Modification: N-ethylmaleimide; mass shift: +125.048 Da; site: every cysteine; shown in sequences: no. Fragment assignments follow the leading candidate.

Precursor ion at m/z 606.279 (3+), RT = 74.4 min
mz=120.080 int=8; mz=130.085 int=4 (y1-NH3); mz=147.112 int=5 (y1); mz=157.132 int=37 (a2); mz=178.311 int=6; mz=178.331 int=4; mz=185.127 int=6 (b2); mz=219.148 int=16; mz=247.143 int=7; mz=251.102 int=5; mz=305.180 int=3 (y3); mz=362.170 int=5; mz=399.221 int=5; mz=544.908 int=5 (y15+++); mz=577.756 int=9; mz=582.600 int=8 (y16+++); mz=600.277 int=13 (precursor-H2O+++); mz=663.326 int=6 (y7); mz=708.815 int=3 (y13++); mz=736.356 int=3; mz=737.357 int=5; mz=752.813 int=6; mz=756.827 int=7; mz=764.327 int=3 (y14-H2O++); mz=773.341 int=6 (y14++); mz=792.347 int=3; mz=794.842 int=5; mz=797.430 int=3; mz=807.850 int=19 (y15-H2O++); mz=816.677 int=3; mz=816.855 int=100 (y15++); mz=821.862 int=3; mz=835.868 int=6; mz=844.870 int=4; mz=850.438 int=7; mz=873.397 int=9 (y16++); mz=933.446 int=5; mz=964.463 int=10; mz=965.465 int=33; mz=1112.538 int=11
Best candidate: AISETISWLDASAEASK with a calcium ion in place of two protons (+37.947 Da) (unlocalised), probability 40%; alternatively none of these, probability 60%

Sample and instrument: Species listed for the study: Yarrowia lipolytica and Rhodotorula toruloides. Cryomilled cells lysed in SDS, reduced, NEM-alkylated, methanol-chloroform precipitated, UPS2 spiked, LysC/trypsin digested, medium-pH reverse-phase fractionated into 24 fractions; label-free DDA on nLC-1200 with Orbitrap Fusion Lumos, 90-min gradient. Experimental condition: strain: IFO0880; material: cells; method: label-free data-dependent acquisition, Orbitrap Fusion Lumos. Proteolysis was carried out with trypsin. Fragmentation method: HCD.